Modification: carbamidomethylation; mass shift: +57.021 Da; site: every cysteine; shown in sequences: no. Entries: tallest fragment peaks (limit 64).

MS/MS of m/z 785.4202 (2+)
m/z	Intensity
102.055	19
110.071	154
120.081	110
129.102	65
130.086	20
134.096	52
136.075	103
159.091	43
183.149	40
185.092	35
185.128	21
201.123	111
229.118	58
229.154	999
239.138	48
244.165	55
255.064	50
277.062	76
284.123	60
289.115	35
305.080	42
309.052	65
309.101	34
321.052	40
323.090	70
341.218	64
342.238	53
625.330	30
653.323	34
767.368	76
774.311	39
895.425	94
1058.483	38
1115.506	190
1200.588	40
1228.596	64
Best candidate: DILSSHNQYGILPL
Chance of being right: 0.90
Modifications: none | Chemical formula: C71H112N18O22 | Calculated monoisotopic mass: 1568.8199 Da | Precursor error: +3.8 ppm | Intensity explained: 64% | Bond coverage: 8 of 13 | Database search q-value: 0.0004 | Protein's organism: Rattus norvegicus | Residues whose order the peaks leave open: D1-I2, L3-H6, P13-L14
Peak labels: 110.071 [imm H] | 136.075 [imm Y] | 201.123 [a2] | 229.118 [b2] | 229.154 [y2] | 342.238 [y3] | 625.330 [a6] | 653.323 [b6] | 767.368 [b7] | 895.425 [b8] | 1058.483 [b9] | 1115.506 [b10] | 1228.596 [b11]

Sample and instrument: Sample species: Rattus norvegicus. Experimental condition: method: nanoLC-MS/MS, data-dependent acquisition, label-free. enzyme=trypsin.